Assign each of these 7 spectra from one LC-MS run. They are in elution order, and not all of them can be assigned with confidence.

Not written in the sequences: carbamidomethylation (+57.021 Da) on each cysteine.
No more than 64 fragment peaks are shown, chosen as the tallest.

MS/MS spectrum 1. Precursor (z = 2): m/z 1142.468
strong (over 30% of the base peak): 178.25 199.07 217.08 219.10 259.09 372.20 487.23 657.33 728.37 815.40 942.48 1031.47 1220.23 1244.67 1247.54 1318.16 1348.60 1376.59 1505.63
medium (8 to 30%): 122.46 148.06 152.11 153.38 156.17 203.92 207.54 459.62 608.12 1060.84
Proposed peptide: NTRN[Deamidated]AVASSESEEEGSEESAAE
Probability correct: 0.65
Other contenders: N[Deamidated]TRNAVASSESEEEGSEESAAE 0.30
Fragment annotation, assuming the first: 148.06 [y1]; 219.10 [y2]; 372.20 [b3]; 487.23 [b4]; 657.33 [b6]; 728.37 [b7]; 815.40 [b8]; 1031.47 [b10]; 1247.54 [b12]; 1376.59 [b13]; 1505.63 [b14]; 199.07 [b2-NH3]; 1348.60 [a13]; 217.08 [SE internal]; 259.09 [EE internal]

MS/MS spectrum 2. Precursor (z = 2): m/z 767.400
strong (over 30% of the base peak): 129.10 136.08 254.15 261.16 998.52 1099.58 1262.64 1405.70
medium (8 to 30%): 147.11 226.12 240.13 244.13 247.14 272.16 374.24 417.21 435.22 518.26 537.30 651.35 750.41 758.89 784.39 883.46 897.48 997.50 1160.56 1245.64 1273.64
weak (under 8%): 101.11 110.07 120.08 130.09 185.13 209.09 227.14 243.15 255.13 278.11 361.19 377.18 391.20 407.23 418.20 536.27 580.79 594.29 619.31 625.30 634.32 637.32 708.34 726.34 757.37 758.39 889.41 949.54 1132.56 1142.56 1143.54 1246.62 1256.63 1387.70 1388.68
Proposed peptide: KE[Methyl]YTTFVNYINK
Probability correct: 0.90
Other contenders: none found
PTMs: methylation on E2
Matched intensity: 89%
Fragment annotation: 147.11 [y1]; 261.16 [y2]; 374.24 [y3]; 537.30 [y4]; 651.35 [y5]; 750.41 [y6]; 897.48 [y7]; 998.52 [y8]; 1099.58 [y9]; 1262.64 [y10]; 1405.70 [y11]; 272.16 [b2]; 435.22 [b3]; 536.27 [b4]; 637.32 [b5]; 784.39 [b6]; 883.46 [b7]; 997.50 [b8]; 1160.56 [b9]; 580.79 [b9++]; 1273.64 [b10]; 1387.70 [b11]; 129.10 [y1-H2O]; 130.09 [y1-NH3]; 243.15 [y2-H2O]; 244.13 [y2-NH3]; 634.32 [y5-NH3]; 1388.68 [y11-NH3]; 254.15 [b2-H2O]; 255.13 [b2-NH3]; 417.21 [b3-H2O]; 418.20 [b3-NH3]; 518.26 [b4-H2O]; 619.31 [b5-H2O]; 1142.56 [b9-H2O]; 1143.54 [b9-NH3]; 1256.63 [b10-NH3]; 101.11 [a1]; 407.23 [a3]; 1132.56 [a9]; 758.39 [precursor-H2O++]; 758.89 [precursor-NH3++]; 247.14 [FV internal]; 278.11 [NY internal]; 361.19 [FVN internal]; 377.18 [VNY internal]; 391.20 [NYI internal]; 120.08 [imm. F]; 136.08 [imm. Y]

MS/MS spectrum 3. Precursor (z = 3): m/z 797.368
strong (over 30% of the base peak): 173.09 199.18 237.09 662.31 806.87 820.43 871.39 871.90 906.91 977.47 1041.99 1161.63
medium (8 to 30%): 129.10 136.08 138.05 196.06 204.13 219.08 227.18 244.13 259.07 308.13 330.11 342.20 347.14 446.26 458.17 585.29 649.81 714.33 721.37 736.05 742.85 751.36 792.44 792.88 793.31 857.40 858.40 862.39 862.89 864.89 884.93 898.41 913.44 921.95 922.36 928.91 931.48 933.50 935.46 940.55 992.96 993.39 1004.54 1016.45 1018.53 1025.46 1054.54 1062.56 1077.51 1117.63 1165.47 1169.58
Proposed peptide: LLDPPLHEFVPHDEEGQEAM[Oxidation]A
Probability correct: 0.90
Other contenders: none found
PTMs: oxidation on M20
Matched intensity: 31%
Fragment annotation: 237.09 [y2]; 308.13 [y3]; 227.18 [b2]; 342.20 [b3]; 1062.56 [b9]; 1161.63 [b10]; 884.93 [b15++]; 913.44 [b16++]; 977.47 [b17++]; 1041.99 [b18++]; 1077.51 [b19++]; 173.09 [y2-CH4SO]; 219.08 [y2-H2O]; 244.13 [y3-CH4SO]; 1165.47 [y11-CH4SO]; 199.18 [a2]; 721.37 [PPLHEF internal]

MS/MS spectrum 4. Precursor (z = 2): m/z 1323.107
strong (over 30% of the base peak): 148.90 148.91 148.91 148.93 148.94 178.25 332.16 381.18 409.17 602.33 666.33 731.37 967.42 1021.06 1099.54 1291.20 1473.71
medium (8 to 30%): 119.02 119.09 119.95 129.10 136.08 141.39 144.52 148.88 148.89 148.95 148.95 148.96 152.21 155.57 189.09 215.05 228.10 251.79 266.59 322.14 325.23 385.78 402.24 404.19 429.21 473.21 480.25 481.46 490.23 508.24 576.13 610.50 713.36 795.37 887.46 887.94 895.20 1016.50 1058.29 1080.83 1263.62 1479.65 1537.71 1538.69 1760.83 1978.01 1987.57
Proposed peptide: STGYVLAEADTPVEMIGDEPFQM[Oxidation]K picked at isotope +1
Probability correct: 0.90
Other contenders: none found
PTMs: oxidation on M23
Matched intensity: 27%
Fragment annotation: 666.33 [y5]; 795.37 [y6]; 967.42 [y8]; 189.09 [b2]; 409.17 [b4]; 508.24 [b5]; 129.10 [y1-H2O]; 404.19 [y3-H2O]; 602.33 [y5-CH4SO]; 731.37 [y6-CH4SO]; 1016.50 [y9-CH4SO]; 228.10 [b3-H2O]; 490.23 [b5-H2O]; 381.18 [a4]; 480.25 [a5]; 136.08 [imm. Y]

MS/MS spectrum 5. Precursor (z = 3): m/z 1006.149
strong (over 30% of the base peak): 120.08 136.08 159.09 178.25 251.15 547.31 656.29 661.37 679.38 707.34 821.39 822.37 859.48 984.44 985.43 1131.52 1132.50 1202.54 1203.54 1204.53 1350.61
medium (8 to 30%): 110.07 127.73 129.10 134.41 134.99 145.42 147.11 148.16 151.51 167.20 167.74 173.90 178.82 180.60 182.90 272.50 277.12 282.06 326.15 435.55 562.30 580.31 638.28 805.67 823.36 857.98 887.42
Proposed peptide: LHEVTVPNNITDLGYFAFYN[Deamidated]CTGLEK
Probability correct: 0.85
Other contenders: none found
PTMs: deamidation on N20
Matched intensity: 54%
Fragment annotation: 147.11 [y1]; 547.31 [y5]; 707.34 [y6]; 822.37 [y7]; 985.43 [y8]; 1132.50 [y9]; 1203.54 [y10]; 1350.61 [y11]; 251.15 [b2]; 580.31 [b5]; 679.38 [b6]; 129.10 [y1-H2O]; 562.30 [b5-H2O]; 661.37 [b6-H2O]; 326.15 [PNN internal]; 110.07 [imm. H]; 120.08 [imm. F]; 136.08 [imm. Y]

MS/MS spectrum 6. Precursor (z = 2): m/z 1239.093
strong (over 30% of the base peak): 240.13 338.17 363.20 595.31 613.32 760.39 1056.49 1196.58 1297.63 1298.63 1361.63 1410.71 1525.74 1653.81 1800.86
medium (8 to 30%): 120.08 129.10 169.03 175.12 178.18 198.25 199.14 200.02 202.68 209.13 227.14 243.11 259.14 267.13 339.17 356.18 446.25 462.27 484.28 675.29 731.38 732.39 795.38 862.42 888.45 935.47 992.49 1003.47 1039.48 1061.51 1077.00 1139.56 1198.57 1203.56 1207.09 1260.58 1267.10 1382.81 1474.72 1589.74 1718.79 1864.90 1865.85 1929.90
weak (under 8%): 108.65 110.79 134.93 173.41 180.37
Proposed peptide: [Delta:H(2)C(2)]-ISEKEFQDLTGFGGFM[Oxidation]WVSTR
Probability correct: 0.65
Other contenders: [Delta:H(2)C(2)]-ISEKEFQDLTGFGGFMW[Oxidation]VSTR 0.25
Fragment annotation, assuming the first: 175.12 [y1]; 363.20 [y3]; 462.27 [y4]; 795.38 [y6]; 1056.49 [y9]; 1203.56 [y10]; 1260.58 [y11]; 1361.63 [y12]; 1474.72 [y13]; 1589.74 [y14]; 1061.51 [y18++]; 227.14 [b2]; 356.18 [b3]; 484.28 [b4]; 613.32 [b5]; 760.39 [b6]; 888.45 [b7]; 1003.47 [b8]; 259.14 [y2-NH3]; 935.47 [y8-CH4SO]; 992.49 [y9-CH4SO]; 1139.56 [y10-CH4SO]; 1196.58 [y11-CH4SO]; 1297.63 [y12-CH4SO]; 1410.71 [y13-CH4SO]; 1525.74 [y14-CH4SO]; 1653.81 [y15-CH4SO]; 1800.86 [y16-CH4SO]; 209.13 [b2-H2O]; 338.17 [b3-H2O]; 595.31 [b5-H2O]; 199.14 [a2]; 732.39 [a6]; 1207.09 [precursor-CH4SO++]; 120.08 [imm. F]; 1298.63 [y12-CH4SO iso1]

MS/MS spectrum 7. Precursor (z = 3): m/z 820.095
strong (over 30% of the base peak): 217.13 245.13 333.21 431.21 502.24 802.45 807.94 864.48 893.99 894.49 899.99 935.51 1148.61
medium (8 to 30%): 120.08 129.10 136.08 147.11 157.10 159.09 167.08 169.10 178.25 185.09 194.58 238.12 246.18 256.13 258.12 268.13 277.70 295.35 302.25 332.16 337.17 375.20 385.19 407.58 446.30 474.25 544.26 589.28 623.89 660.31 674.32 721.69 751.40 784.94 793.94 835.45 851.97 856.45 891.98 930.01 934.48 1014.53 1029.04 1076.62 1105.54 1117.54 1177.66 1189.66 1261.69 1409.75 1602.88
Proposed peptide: ASPFWAPSPSQLNKALW[Oxidation]DLSVK
Probability correct: 0.35
Other contenders: none found
Fragment annotation: 147.11 [y1]; 246.18 [y2]; 333.21 [y3]; 446.30 [y4]; 1189.66 [y10]; 807.94 [y14++]; 899.99 [y16++]; 935.51 [y17++]; 256.13 [b3]; 589.28 [b5]; 660.31 [b6]; 129.10 [y1-H2O]; 238.12 [b3-H2O]; 385.19 [b4-H2O]; 332.16 [SPF internal]; 431.21 [PFW internal]; 502.24 [PFWA internal]; 120.08 [imm. F]; 159.09 [imm. W]

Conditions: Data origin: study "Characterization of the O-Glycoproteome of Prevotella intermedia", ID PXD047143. Sample source (organism): Prevotella intermedia ATCC 25611 = DSM 20706. Protease: trypsin. The data come from Orbitrap Fusion Lumos.